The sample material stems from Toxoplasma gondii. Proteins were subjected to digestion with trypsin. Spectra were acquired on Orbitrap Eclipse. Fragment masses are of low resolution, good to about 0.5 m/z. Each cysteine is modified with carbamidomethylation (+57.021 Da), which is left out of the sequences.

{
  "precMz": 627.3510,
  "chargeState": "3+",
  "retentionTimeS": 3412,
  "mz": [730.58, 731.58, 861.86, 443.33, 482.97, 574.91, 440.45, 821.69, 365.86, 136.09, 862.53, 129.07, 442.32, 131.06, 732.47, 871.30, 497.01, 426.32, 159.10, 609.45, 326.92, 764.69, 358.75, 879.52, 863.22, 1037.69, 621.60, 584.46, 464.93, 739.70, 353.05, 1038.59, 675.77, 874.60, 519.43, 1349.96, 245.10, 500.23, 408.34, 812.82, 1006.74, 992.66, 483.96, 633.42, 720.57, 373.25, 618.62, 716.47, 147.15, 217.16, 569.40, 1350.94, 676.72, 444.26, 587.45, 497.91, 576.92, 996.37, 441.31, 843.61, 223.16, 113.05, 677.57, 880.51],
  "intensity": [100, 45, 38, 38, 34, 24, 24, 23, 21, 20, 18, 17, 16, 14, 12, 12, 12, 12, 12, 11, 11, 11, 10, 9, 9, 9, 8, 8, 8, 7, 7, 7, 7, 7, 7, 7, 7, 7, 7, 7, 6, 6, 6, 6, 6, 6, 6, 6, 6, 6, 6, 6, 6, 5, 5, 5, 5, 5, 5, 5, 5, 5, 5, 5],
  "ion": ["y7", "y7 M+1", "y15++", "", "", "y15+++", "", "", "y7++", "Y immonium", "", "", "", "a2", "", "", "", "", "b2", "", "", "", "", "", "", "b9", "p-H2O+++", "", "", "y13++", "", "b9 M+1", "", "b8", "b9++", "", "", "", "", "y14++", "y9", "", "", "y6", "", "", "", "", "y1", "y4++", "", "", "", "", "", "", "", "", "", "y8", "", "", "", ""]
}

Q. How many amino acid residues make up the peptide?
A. Residues: 17.

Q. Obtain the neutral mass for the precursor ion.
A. Multiplying (m/z − 1.00728) by 3 gives a neutral mass of 1879.031 Da.

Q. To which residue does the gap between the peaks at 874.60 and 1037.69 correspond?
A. Observed 163.09, residue mass 163.06, matched to tyrosine (Y).

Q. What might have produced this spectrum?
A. GTPFKPVM(ox)YIPSITGKK [99%]

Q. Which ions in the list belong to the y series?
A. y1, y4, y6, y7, y8, y9, y13, y14 and y15.